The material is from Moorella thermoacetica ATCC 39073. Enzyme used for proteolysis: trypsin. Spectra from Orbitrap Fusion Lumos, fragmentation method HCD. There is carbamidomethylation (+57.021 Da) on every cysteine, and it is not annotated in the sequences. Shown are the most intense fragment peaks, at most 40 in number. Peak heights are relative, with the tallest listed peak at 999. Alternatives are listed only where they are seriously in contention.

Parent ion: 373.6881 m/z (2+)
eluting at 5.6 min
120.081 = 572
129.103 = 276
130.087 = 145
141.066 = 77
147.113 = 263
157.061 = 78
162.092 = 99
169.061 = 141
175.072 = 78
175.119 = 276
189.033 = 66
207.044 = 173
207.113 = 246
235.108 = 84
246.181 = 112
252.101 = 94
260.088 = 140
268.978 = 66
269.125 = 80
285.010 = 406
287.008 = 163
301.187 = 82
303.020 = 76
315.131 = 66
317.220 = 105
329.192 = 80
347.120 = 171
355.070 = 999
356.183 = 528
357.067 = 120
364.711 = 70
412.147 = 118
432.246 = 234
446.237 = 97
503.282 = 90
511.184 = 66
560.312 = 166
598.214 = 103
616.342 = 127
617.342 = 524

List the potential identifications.
EGGADAVK
Confidence: near certain
Alternative assignments: -

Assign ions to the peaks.
147.113 (y1); 246.181 (y2); 317.220 (y3); 432.246 (y4); 503.282 (y5); 560.312 (y6); 315.131 (b4); 129.103 (y1-H2O); 130.087 (y1-NH3); 169.061 (b2-H2O); 412.147 (b5-H2O)

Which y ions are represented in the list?
y1, y2, y3, y4, y5 and y6.

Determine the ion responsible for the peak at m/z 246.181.
For m/z 246.181, the assignment is y2: the last 2 residues (VK), charge 1+.

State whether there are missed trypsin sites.
No missed sites.